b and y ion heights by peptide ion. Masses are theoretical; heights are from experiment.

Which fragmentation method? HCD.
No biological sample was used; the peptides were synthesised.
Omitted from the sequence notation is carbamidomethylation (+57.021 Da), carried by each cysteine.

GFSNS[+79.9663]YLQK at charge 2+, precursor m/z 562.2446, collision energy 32
	147.1128[100] = y1
	205.0972[61] = b2
	275.1714[49] = y2
	292.1292[15] = b3
	388.2554[35] = y3
	406.1721[8] = b4
	460.1997[9] = y7++
	551.3188[48] = y4
	718.3171[21] = y5
	832.3600[9] = y6
	919.3921[74] = y7

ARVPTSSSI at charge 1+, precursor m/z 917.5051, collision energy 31
	228.1455[36] = b2
	327.2139[41] = b3
	525.3143[8] = b5
	591.2985[100] = y6
	690.3668[23] = y7
	699.3784[5] = b7
	786.4105[18] = b8

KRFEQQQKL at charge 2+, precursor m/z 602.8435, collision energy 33
	132.1019[2] = y1
	260.1969[43] = y2
	285.2033[6] = b2
	345.1901[5] = b5++
	388.2554[5] = y3
	409.2194[16] = b6++
	473.2487[21] = b7++
	537.2961[64] = b8++
	538.7960[4] = y8++
	561.3143[27] = b4
	689.3729[40] = b5
	773.4152[3] = y6
	817.4315[65] = b6
	920.4836[5] = y7
	945.4901[100] = b7

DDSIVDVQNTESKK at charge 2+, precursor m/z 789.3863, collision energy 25
	318.0932[71] = b3
	362.2398[14] = y3
	431.1772[71] = b4
	530.2457[29] = b5
	574.3013[43] = y10++
	630.8433[29] = y11++
	645.2726[29] = b6
	674.3594[71] = y12++
	706.3730[29] = y6
	731.8728[29] = y13++
	834.4316[43] = y7
	933.5000[43] = y8
	1048.5270[100] = y9
	1147.5953[86] = y10

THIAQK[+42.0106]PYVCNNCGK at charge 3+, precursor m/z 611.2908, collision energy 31
	147.1128[8] = y1
	204.1343[3] = y2
	239.1139[28] = b2
	352.1979[31] = b3
	361.2032[48] = b6++
	364.1649[12] = y3
	376.6443[3] = y6++
	409.7296[14] = b7++
	423.2350[19] = b4
	426.1786[3] = y7++
	478.2079[14] = y4
	491.2613[5] = b8++
	551.2936[32] = b5
	556.2366[26] = y9++
	592.2508[19] = y5
	641.2894[5] = y10++
	721.3992[100] = b6
	752.2814[94] = y6
	851.3499[65] = y7
	981.5153[15] = b8
	1014.4131[21] = y8
	1080.5836[2] = b9
	1111.4659[51] = y9

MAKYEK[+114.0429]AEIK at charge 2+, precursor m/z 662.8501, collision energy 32
	147.1128[30] = y1
	203.0849[10] = b2
	260.1969[35] = y2
	331.1798[11] = b3
	460.2766[13] = y4
	494.2432[18] = b4
	561.8113[54] = y8++
	597.3299[28] = y9++
	623.2858[13] = b5
	702.4145[21] = y5
	831.4570[37] = y6
	865.4236[9] = b6
	936.4608[8] = b7
	994.5204[100] = y7
	1065.5033[22] = b8
	1122.6154[26] = y8
	1178.5874[9] = b9
	1193.6525[9] = y9

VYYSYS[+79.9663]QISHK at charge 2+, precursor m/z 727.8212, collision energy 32
	147.1128[16] = y1
	263.1390[100] = b2
	284.1717[19] = y2
	371.2037[40] = y3
	426.2024[9] = b3
	484.2878[15] = y4
	515.2237[9] = y8++
	596.7554[24] = y9++
	612.3464[20] = y5
	678.2870[11] = y10++
	779.3447[11] = y6
	942.4081[11] = y7
	1029.4401[36] = y8
	1192.5034[35] = y9

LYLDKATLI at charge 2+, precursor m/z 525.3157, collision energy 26
	132.1019[20] = y1
	245.1860[8] = y2
	277.1547[49] = b2
	387.2420[1] = y7++
	390.2387[3] = b3
	403.2263[1] = b7++
	459.7684[2] = b8++
	468.7737[3] = y8++
	505.2657[2] = b4
	545.3657[4] = y5
	633.3607[1] = b5
	660.3926[24] = y6
	704.3978[3] = b6
	773.4767[100] = y7
	805.4454[21] = b7
	918.5295[20] = b8
	936.5400[22] = y8

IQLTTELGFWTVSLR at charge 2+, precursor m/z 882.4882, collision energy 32
	175.1190[20] = y1
	242.1499[100] = b2
	288.2030[5] = y2
	355.2340[17] = b3
	375.2350[15] = y3
	456.2816[5] = b4
	474.3035[9] = y4
	575.3511[21] = y5
	686.3719[7] = b6
	761.4304[25] = y6
	908.4988[21] = y7
	965.5203[92] = y8
	1078.6044[58] = y9
	1207.6470[35] = y10
	1308.6947[53] = y11
	1409.7423[61] = y12
	1522.8264[64] = y13

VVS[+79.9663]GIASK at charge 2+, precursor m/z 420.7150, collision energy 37
	147.1128[43] = y1
	199.1441[17] = b2
	234.1448[86] = y2
	305.1819[100] = y3
	418.2660[9] = y4
	475.2875[20] = y5
	642.2858[11] = y6